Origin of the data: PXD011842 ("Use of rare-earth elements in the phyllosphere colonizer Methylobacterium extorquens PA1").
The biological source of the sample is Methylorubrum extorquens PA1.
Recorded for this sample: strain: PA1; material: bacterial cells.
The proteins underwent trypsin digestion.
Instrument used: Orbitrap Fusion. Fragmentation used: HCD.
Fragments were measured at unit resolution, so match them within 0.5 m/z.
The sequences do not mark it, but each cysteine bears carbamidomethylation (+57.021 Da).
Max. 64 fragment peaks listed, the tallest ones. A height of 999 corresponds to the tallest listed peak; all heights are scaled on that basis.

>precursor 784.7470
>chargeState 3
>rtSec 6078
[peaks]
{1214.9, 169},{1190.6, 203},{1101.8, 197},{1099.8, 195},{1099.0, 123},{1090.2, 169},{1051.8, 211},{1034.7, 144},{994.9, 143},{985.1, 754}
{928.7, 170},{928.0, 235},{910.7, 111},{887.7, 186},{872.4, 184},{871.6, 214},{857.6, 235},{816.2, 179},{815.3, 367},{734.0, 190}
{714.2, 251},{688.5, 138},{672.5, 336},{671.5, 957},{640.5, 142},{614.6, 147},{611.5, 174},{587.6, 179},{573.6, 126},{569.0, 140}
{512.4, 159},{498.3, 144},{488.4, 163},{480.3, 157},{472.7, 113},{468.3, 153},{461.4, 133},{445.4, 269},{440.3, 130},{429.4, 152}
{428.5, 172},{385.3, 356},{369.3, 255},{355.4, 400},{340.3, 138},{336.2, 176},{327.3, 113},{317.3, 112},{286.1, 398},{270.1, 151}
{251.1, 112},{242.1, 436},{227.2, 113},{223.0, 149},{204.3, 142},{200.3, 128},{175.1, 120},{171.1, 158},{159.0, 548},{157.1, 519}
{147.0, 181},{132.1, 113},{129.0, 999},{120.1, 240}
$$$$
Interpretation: GVEVLLLSDHVDAFWPEQLGK
Assignment confidence: very strong, 99%
Runners-up: nothing close
Mods: none
Elemental formula: C109H166N26O32
Monoisotopic mass: 2351.2161 Da
Precursor mass error: +1.3 ppm
Intensity explained: 48%
Bonds covered: 13 of 20
Protein's organism: Methylorubrum extorquens
Order not fixed by the main ion series: G1-V2, S8-D9, H10-V11, D12-F14, P16-E17, G20-K21
Fragment matches: imm. F 120.1, a2 or y1-H2O 129.0, b2 157.1, imm. W 159.0, y2 204.3, b3 286.1, y3 317.3, y6(2+) 336.2, b4 385.3, y4 445.4, b5-H2O 480.3, b5 498.3, b6 611.5, y6 671.5, y6 iso1 672.5, y12(2+) 714.2, y14(2+) 815.3, y7 857.6, y15(2+) 871.6, y16(2+) 928.0, y10 1190.6